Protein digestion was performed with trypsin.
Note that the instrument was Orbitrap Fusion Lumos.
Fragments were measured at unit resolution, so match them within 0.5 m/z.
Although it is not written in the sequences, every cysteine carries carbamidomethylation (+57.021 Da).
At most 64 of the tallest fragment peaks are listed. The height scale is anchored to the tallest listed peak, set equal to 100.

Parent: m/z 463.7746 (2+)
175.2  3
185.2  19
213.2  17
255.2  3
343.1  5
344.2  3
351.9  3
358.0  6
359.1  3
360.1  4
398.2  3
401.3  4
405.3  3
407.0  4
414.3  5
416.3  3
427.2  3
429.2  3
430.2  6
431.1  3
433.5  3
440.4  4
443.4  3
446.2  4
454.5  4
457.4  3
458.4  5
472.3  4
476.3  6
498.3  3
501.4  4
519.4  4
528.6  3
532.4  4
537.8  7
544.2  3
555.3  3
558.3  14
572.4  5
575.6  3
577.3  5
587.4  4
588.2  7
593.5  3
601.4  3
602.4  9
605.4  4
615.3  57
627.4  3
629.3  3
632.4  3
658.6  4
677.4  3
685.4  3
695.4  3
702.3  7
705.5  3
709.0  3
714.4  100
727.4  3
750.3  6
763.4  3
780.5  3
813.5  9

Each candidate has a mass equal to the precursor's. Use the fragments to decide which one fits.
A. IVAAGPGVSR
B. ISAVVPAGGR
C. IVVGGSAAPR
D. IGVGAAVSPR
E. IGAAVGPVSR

C, IVVGGSAAPR.

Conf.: 99%
Annotated peaks: y1 = 175.2; a2 = 185.2; b2 = 213.2; y2-NH3 = 255.2; y4 = 414.3; y5 = 501.4; y6 = 558.3; y7 = 615.3; y8 = 714.4; y9 = 813.5